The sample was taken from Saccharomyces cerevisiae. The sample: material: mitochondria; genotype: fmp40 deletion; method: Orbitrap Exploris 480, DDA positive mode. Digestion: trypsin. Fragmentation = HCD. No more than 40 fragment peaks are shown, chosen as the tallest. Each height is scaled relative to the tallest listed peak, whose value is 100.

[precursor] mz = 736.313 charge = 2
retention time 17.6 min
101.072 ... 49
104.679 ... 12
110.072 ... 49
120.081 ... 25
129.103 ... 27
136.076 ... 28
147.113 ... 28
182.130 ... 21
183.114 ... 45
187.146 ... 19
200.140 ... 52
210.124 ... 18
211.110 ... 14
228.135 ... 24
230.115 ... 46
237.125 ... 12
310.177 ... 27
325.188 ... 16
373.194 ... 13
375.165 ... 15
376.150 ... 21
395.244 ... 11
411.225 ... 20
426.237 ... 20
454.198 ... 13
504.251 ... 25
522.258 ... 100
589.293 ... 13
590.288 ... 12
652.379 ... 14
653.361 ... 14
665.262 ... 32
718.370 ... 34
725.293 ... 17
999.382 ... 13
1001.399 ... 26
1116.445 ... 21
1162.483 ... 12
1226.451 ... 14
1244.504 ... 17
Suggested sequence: QVQDFEENDHPN (90%)
PTMs: none; Formula: C61H86N18O25; Backbone bonds with an ion: 5 of 11; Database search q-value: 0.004; Protein match: Cytochrome b-c1 complex subunit 1, mitochondrial (COR1, P07256); Organism: Saccharomyces cerevisiae; Residues the ladder does not order: Q1-V2, F5-E6, E7-H10, P11-N12
Labelled peaks: 230.115 -> y2 +PN; 725.293 -> y6; 1001.399 -> y8 +FE; 1116.445 -> y9 +D; 1244.504 -> y10 +Q; 228.135 -> b2 +QV; 1226.451 -> y10-H2O; 210.124 -> b2-H2O; 211.110 -> b2-NH3; 454.198 -> b4-NH3; 101.072 -> a1; 200.140 -> a2; 110.072 -> imm. H; 120.081 -> imm. F